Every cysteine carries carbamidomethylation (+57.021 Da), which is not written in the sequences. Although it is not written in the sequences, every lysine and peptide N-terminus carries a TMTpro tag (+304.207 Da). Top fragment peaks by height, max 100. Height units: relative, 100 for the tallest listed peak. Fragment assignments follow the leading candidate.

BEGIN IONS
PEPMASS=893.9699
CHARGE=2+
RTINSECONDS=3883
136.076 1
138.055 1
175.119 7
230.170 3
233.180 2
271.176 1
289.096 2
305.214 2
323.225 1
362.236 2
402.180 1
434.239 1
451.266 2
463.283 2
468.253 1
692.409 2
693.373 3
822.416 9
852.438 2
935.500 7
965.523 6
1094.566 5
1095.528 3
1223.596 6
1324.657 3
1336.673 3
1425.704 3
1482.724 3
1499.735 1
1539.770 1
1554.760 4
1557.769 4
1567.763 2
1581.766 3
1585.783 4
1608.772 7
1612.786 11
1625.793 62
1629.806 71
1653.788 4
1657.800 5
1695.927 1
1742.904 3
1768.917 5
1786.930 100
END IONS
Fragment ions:
y1 +R 175.119
y3 +YL 451.266
y5 +QI 692.409
y6 +C 852.438
y7 +I 965.523
y8 +E 1094.566
y10 +TE 1324.657
y11 +T 1425.704
b1 +G 362.236
b2 +T 463.283
b4 +TE 693.373
b5 +E 822.416
b6 +I 935.500
b7 +C 1095.528
b8 +Q 1223.596
b9 +I 1336.673
b10 +Y 1499.735
y2-NH3 271.176
y3-NH3 434.239
parent 1786.930
Y immonium 136.076
cleaved tag 305.214
First choice: GTTEEICQIYLR
Reliability: 99%
PTMs: only the fixed ones; Monoisotopic mass: 1785.9256 Da; Precursor mass error: -0.2 ppm; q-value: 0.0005; Stretches of unproven order: T3-E4

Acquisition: Organism of origin: Rattus norvegicus. Sample details: material: hippocampus; time: aged (70 weeks old at start); tmt mix: ethanol gavage and water gavage rats; fraction: 19. Digestion was done with trypsin. The experiment used Q Exactive HF as its mass spectrometer.